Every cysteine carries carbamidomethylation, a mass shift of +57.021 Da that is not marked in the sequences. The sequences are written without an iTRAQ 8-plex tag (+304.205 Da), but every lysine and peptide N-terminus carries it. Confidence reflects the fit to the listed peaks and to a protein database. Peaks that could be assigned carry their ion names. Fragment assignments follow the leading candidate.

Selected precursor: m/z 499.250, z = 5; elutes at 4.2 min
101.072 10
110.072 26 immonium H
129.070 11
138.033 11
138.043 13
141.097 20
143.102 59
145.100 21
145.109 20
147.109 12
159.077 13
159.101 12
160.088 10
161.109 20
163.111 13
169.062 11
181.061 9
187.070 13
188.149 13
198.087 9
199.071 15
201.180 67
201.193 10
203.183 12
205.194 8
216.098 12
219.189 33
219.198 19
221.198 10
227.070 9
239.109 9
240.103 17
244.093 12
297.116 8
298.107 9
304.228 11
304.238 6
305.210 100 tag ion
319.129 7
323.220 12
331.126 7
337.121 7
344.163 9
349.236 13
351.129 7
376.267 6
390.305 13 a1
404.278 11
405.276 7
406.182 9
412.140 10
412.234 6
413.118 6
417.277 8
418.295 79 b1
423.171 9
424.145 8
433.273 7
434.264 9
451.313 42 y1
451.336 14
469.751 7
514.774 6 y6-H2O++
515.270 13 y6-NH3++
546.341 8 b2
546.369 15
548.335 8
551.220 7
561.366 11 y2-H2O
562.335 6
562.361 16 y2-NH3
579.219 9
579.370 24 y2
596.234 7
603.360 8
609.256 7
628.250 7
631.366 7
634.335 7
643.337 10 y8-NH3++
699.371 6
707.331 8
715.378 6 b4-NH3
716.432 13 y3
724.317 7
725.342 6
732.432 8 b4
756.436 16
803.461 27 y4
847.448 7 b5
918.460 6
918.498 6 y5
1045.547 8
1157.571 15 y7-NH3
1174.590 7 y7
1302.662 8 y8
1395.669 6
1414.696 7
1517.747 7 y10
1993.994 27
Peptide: LQGEDQSQQQQDSHQK (0.99)
PTMs: only the fixed ones; Formula: C88[13C]14H166N32[15N]2O38; Theoretical neutral mass: 2491.2513 Da; Share of listed intensity explained: 33%; Bond coverage: 12 of 15

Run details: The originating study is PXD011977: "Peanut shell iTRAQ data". Sample: Arachis hypogaea. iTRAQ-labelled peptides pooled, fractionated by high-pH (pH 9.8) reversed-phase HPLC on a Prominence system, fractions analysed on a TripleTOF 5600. Experimental condition: run type: fraction series; material: shell; extract: high-pH reversed-phase peptide fraction; itraq channels: mixed treatment conditions. Digestion was done with trypsin. Measured on TripleTOF 5600.